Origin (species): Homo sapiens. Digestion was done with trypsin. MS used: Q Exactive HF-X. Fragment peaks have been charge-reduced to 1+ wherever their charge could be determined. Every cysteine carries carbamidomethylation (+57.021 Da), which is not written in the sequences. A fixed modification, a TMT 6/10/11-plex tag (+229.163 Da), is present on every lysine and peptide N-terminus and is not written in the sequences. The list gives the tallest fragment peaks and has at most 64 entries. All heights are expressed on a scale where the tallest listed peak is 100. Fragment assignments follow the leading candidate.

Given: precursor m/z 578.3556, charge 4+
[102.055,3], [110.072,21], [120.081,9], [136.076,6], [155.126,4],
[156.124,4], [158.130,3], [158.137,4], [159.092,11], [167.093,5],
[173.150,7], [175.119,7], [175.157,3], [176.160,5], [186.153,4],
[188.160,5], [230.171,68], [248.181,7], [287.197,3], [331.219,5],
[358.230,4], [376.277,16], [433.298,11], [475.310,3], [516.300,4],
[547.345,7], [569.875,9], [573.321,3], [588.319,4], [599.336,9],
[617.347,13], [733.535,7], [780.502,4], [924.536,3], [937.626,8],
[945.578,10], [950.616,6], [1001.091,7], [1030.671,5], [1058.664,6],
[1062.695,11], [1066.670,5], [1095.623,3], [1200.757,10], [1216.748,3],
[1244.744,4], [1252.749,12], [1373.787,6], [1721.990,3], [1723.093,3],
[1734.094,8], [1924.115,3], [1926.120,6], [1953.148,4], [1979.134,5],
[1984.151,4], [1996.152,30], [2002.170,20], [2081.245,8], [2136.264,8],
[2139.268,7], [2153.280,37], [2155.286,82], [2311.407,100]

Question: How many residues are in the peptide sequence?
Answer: The peptide is 11 residues long.

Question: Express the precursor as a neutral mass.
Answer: A neutral mass of 2309.393 Da follows from (m/z − 1.00728) × 4.

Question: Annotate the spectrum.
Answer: intact tag = 230.17, y1 = 376.28, y6 = 1252.75, y2 = 433.30, Imm-W = 159.09, b4 = 945.58, Imm-F = 120.08, y4 = 937.63, b7 = 1373.79, b5 = 1058.66, a5 = 1030.67, y5 = 1066.67, b1 = 331.22, b6 = 1244.74, b3 = 588.32, a6 = 1216.75, y8 = 1723.09, Imm-E = 102.06

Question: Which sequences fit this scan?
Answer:
1. TQEKIWEFKGK, firm

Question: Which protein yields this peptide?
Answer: Elongation factor-like GTPase 1 (EFL1, Q7Z2Z2), residues 796 to 806.

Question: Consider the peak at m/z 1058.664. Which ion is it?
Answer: Assignment for m/z 1058.664: b5, i.e. the first 5 residues (TQEKI), charge 1+.